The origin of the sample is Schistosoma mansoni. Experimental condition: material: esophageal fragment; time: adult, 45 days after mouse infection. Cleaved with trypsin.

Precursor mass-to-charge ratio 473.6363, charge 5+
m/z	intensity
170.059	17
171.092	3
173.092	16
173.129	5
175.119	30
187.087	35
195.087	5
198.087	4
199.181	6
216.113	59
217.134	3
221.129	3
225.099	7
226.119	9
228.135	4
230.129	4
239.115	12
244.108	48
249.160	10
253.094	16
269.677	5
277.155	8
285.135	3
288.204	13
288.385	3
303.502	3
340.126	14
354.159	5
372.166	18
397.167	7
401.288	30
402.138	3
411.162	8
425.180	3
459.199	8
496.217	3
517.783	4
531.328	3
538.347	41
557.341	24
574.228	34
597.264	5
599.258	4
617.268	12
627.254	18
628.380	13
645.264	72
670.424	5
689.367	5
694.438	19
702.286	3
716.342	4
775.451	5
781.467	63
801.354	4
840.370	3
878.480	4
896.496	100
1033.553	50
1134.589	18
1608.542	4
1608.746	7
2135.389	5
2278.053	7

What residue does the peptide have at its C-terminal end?
Arginine, symbol R.

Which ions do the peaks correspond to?
175.119 y1 +R; 288.204 y2 +L; 401.288 y3 +L; 538.347 y4 +H; 269.677 y4^2; 694.438 y6 +GV; 781.467 y7 +S; 896.496 y8 +D; 1033.553 y9 +H; 689.367 y13^2; 372.166 b3 +SFH; 459.199 b4 +S; 574.228 b5 +D; 645.264 b6 +A; 801.354 b8 +VG; 878.480 y8-18; 354.159 b3-18; 627.254 b6-18; 617.268 a6; 173.092 internal AT; 216.113 internal GW-28; 225.099 internal HS; 228.135 internal AVG; 239.115 internal TH; 244.108 internal GW; 253.094 internal HD; 285.135 internal FH; 340.126 internal HSD; 411.162 internal HSDA; 425.180 internal ATHD

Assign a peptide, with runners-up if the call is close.
SFHSDAVGWATATHDSGVHLLR
Estimated confidence: almost certain, 99%

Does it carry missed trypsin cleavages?
None present.